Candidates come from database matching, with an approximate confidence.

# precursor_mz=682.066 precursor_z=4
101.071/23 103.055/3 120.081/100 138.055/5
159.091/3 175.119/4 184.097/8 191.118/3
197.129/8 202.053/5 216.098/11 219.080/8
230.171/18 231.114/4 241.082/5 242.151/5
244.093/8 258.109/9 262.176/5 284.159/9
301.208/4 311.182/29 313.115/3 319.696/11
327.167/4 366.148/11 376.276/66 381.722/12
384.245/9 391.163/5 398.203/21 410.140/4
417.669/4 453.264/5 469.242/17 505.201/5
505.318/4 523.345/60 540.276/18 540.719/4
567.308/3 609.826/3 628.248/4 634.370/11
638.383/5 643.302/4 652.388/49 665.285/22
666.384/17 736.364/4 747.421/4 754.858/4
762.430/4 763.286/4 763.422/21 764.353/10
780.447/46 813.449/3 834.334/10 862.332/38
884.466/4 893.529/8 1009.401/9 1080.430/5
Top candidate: [TMT6plex]-AT[Phospho]S[Phospho]NVFAM[Oxidation]FDQSQIQEFK[TMT6plex]
Probability: 99%
Mods: a TMT 6/10/11-plex tag on the N-terminus, phosphorylation on T2, phosphorylation on S3, oxidation on M8 and a TMT 6/10/11-plex tag on K18 | Cleavages seen: 9 of 17 | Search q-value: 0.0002 | Observed mass: 2724.235 Da | Order not shown by the fragments: T2-V5, M8-Q13
Explained peaks:
376.276 y1
523.345 y2
262.176 y2^2
652.388 y3
780.447 y4
893.529 y5
301.208 b1
862.332 b5
1009.401 b6
1080.430 b7
762.430 y4-H2O
763.422 y4-NH3
381.722 y4-H2O^2
384.245 b2-H3PO4
665.285 b4-H3PO4
764.353 b5-H3PO4
834.334 a5
216.098 internal-QS
219.080 internal-AM[Oxidation]
242.151 internal-QI
244.093 internal-DQ
258.109 internal-QE
366.148 internal-FAM[Oxidation]
391.163 internal-FDQ
410.140 internal-M[Oxidation]FD
101.071 imm Q
120.081 imm F
230.171 intact tag

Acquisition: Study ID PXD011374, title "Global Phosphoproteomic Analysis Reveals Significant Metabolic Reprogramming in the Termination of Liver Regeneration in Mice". Organism: Mus musculus. Experimental condition: material: liver; extract: phosphopeptides (IMAC enrichment). Digestion of the proteins employed trypsin. Instrument and fragmentation method: Q Exactive Plus, HCD.